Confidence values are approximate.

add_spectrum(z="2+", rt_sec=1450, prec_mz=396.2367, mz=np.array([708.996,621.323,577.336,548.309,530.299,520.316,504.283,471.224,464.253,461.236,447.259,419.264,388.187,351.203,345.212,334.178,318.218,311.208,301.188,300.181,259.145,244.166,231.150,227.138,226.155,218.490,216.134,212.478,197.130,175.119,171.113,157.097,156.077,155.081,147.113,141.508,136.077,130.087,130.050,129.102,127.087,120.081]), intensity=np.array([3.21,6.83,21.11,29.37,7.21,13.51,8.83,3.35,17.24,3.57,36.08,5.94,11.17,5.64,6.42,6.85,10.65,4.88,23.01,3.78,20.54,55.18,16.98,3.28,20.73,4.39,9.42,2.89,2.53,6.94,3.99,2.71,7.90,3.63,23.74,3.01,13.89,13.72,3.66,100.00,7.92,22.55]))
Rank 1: LGYITPK
ID confidence: uncertain, 45%
Competing matches: IGYLTPK (uncertain, 45%)
The I/L forms fit the peaks equally well.
Precursor neutral mass: 790.459 Da
Matched peaks for the leading candidate: y1-H2O (129.102), y1-NH3 (130.087), immonium Y (136.077), y1 (147.113), b2 (171.113), y2-H2O (226.155), y2-NH3 (227.138), y2 (244.166), b3 (334.178), y3 (345.212), a4 (419.264), b4 (447.259), a5 (520.316), b5-H2O (530.299), b5 (548.309)

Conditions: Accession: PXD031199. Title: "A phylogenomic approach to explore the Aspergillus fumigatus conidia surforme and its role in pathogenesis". Experimental condition: material: conidial surface peptides (trypsin shaving); medium: potato dextrose agar. Digestion protease: trypsin. Instrument: Q Exactive HF.